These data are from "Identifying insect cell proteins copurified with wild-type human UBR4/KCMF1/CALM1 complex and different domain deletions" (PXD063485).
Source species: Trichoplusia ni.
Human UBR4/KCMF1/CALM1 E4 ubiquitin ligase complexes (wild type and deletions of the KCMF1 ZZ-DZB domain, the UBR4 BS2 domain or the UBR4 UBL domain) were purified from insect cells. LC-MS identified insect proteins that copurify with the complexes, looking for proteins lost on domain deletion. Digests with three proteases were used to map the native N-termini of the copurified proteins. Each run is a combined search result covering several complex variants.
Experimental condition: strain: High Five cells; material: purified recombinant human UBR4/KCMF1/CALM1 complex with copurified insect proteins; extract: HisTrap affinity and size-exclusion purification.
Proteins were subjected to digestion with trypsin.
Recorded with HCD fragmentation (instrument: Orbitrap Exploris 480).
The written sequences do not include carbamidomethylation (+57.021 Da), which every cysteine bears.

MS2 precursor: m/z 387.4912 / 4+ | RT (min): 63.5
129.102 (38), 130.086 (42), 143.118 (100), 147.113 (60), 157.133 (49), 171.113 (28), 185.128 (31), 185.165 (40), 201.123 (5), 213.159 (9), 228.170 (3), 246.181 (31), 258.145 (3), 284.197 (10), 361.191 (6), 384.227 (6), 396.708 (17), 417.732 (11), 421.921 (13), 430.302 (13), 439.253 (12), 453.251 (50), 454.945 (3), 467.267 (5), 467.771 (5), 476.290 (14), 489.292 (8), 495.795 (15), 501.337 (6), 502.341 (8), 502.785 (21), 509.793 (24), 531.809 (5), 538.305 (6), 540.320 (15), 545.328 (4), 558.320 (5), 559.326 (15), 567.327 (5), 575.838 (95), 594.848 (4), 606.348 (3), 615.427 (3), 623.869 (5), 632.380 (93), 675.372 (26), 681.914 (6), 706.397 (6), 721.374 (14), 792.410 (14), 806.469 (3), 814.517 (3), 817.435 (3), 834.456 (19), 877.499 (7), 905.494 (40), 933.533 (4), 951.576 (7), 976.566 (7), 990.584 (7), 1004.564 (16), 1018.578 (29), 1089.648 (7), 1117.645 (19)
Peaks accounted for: y1 +K at 147.113 | y2 +V at 246.181 | y4 +AL at 430.302 | y5 +D at 545.328 | y7 +RI at 814.517 | y8 +H at 951.576 | y8^2 at 476.290 | y9^2 +Q at 540.320 | y10^2 +A at 575.838 | y10^3 at 384.227 | y11^2 +I at 632.380 | y11^3 at 421.921 | y12^2 +V at 681.914 | y12^3 at 454.945 | b2 +LA at 185.128 | b3 +V at 284.197 | b10 at 1117.645 | b10^2 at 559.326 | b11^2 +A at 594.848 | y1-H2O at 129.102 | y1-NH3 at 130.086 | y2-H2O at 228.170 | y9-NH3^2 at 531.809 | y10-NH3^2 at 567.327 | y11-NH3^2 at 623.869 | a2 at 157.133 | a10 at 1089.648 | AV-CO internal at 143.118 | AV internal at 171.113 | VI-CO internal at 185.165 | VI internal at 213.159
Call: LAVIAQHRIDALVK
Match confidence: near certain, 99%
Modified residues: none; Formula: C70H123N21O18; Error: +0.1 ppm; Cleavages seen: 11 of 13; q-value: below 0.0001; Precursor neutral mass: 1545.936 Da